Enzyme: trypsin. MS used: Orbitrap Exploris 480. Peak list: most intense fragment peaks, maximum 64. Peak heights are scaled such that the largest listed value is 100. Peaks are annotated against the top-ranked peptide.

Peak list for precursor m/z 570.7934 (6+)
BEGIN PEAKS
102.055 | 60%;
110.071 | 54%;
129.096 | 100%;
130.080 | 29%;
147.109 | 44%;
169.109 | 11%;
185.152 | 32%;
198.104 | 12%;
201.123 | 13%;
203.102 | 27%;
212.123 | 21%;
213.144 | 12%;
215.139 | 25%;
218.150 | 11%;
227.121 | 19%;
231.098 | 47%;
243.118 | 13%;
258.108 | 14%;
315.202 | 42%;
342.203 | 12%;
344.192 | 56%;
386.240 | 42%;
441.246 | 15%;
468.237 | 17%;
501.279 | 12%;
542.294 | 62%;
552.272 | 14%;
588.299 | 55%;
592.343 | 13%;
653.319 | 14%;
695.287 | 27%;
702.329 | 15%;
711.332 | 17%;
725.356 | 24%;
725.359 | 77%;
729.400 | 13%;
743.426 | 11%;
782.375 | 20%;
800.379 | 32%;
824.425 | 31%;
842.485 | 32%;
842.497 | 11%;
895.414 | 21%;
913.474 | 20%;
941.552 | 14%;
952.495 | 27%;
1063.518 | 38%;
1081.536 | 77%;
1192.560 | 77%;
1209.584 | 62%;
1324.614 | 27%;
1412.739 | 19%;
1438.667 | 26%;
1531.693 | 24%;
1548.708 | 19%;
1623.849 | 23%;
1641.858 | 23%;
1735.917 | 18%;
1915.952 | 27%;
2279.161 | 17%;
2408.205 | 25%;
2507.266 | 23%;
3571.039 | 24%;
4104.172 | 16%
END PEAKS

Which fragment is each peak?
1081.536 y10, 1192.560 y11-NH3, 1209.584 y11, 102.055 E immonium, 344.192 b3, 588.299 y6, 110.071 H immonium, 231.098 int ET, 386.240 y4, 315.202 y3, 1063.518 y10-H2O, 800.379 b7, 824.425 y8, 203.102 int ET-CO, 952.495 y9, 1324.614 y12, 1915.952 y17, 1438.667 y13, 2408.205 y21, 725.356 y7, 1623.849 b14-H2O, 1641.858 b14, 2507.266 y22, 212.123 b4-H2O 2+, 913.474 b8, 782.375 b7-H2O, 1548.708 y14-H2O, 2279.161 y20, 468.237 y9-NH3 2+, 441.246 b4, 653.319 b6-H2O, 552.272 b5-H2O, 258.108 int QE, 201.123 y2-NH3, 342.203 int EIV, 218.150 y2

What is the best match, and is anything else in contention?
1. TKNPETEIVEILHHLVQNN[Deamidated]QEQVHSDAPAK | high, 90%

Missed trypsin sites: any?
It contains 1, located after K2.